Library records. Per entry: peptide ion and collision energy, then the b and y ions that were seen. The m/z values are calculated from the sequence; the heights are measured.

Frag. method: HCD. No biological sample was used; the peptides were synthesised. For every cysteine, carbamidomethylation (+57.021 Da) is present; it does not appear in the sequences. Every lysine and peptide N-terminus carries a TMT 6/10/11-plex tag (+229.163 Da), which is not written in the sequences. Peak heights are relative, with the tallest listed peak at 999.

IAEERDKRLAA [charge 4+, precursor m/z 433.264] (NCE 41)
161.092;140 "y2"
343.254;999 "b1"
353.559;140 "y7+++"
394.271;569 "y5++"
396.573;529 "y8+++"
414.291;889 "b2"
414.742;80 "b5++"
430.277;60 "y4"
434.259;280 "b7+++"
451.785;260 "y6++"
463.267;140 "y10+++"
472.256;310 "b6++"
543.334;849 "b3"
672.377;110 "b4"
694.396;140 "y10++"

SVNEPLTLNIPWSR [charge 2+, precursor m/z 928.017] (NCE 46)
175.119;539 "y1"
262.151;110 "y2"
317.202;999 "b1"
416.271;390 "b2"
448.230;40 "y3"
530.314;599 "b3"
545.283;509 "y4"
658.367;140 "y5"
659.356;899 "b4"
756.409;160 "b5"
772.410;60 "y6"
869.493;140 "b6"
885.494;50 "y7"
970.541;90 "b7"
986.542;40 "y8"
1083.625;20 "b8"
1099.626;20 "y9"
1196.679;130 "y10"
1197.668;80 "b9"
1439.764;20 "y12"

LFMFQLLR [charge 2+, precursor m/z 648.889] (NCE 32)
175.119;999 "y1"
288.203;60 "y2"
343.254;869 "b1"
401.287;40 "y3"
490.323;280 "b2"
529.346;70 "y4"
621.363;509 "b3"
676.414;170 "y5"
768.432;350 "b4"
807.455;270 "y6"
896.490;839 "b5"
954.523;839 "y7"
1009.574;699 "b6"
1122.658;370 "b7"